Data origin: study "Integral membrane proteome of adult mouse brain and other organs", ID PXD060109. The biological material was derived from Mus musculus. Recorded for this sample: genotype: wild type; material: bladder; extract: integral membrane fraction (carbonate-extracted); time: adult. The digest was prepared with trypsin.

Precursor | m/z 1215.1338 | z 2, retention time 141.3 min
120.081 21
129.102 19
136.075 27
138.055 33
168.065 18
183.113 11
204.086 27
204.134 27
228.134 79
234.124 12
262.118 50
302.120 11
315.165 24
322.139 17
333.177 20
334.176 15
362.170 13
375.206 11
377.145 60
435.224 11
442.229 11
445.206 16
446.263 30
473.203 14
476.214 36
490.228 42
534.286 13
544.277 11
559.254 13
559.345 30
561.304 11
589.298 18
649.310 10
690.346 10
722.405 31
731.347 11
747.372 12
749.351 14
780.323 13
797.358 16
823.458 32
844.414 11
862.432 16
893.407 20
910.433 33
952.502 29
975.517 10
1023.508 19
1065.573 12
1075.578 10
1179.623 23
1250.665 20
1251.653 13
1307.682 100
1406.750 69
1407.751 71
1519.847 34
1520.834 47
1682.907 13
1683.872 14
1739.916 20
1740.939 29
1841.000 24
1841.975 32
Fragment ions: [(333.18, "y_2 +E(cam)K"), (446.26, "y_3 +L"), (559.35, "y_4 +L"), (722.41, "y_5 +Y"), (823.46, "y_6 +T"), (952.50, "y_7 +E"), (1065.57, "y_8 +I"), (1307.68, "y_11 +GAN"), (1406.75, "y_12 +V"), (1519.85, "y_13 +I"), (1682.91, "y_14 +Y"), (1739.92, "y_15 +G"), (1841.00, "y_16 +T"), (228.13, "b_2 +IN"), (375.21, "b_3 +F"), (490.23, "b_4 +D"), (589.30, "b_5 +V"), (690.35, "b_6 +T"), (747.37, "b_7 +G"), (910.43, "b_8 +Y"), (1023.51, "b_9 +I"), (1179.62, "b_11 +VG"), (1250.67, "b_12 +A"), (129.10, "y_1-18"), (315.17, "y_2-18"), (473.20, "b_4-17"), (893.41, "b_8-17"), (561.30, "a_5"), (234.12, "internal NF-28"), (262.12, "internal NF"), (322.14, "internal TGY"), (334.18, "internal GYI"), (362.17, "internal FDV"), (377.15, "internal NFD"), (435.22, "internal TGYI"), (476.21, "internal NFDV"), (120.08, "imm. F"), (136.08, "imm. Y"), (1407.75, "y_12 isotope")]
Best match: INFDVTGYIVGANIETYLLE(cam)K [55%]; else INFDVTGYIVGANIETYLLEK(cam) [20%]
The fragments leave the site open.
Precursor neutral mass: 2428.253 Da